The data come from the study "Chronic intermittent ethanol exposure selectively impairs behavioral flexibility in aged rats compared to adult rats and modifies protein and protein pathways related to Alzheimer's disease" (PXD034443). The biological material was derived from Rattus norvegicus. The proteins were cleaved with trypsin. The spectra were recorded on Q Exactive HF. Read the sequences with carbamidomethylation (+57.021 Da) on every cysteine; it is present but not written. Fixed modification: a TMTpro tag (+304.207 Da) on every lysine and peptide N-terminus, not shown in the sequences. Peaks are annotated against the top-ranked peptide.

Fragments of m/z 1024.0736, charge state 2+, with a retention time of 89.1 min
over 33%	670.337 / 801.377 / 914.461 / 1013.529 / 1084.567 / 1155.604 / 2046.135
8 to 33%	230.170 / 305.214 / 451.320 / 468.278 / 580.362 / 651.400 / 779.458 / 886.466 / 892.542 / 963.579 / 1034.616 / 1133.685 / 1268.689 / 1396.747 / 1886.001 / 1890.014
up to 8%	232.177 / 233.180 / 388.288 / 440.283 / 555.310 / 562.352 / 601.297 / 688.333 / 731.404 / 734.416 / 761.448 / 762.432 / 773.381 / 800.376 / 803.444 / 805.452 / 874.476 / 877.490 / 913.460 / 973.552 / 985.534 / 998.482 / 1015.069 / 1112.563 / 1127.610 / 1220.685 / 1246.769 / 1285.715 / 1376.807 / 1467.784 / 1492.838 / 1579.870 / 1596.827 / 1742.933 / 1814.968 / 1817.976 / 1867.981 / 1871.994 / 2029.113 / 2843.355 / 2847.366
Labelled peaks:
y1: 451.32
y2: 580.36
y3: 651.40
y4: 779.46
y5: 892.54
y6: 963.58
y7: 1034.62
y8: 1133.69
y9: 1246.77
y11: 1492.84
y12: 1579.87
b1: 468.28
b2: 555.31
b3: 670.34
b4: 801.38
b5: 914.46
b6: 1013.53
b7: 1084.57
b8: 1155.60
b9: 1268.69
b10: 1396.75
b11: 1467.78
b12: 1596.83
y2-18: 562.35
y4-18: 761.45
y4-17: 762.43
a1: 440.28
a4: 773.38
a5: 886.47
a6: 985.53
a8: 1127.61
parent-18(2+): 1015.07
intact tag: 305.21
Sequences that fit:
- YSDMIVAAIQAEK (99%)
Modified residues: only the fixed ones | Mass error: +0.5 ppm | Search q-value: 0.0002 | From protein: Histone H1.0 (H1-0, P43278) | Location: 28-40 | Neutral mass: 2046.133 Da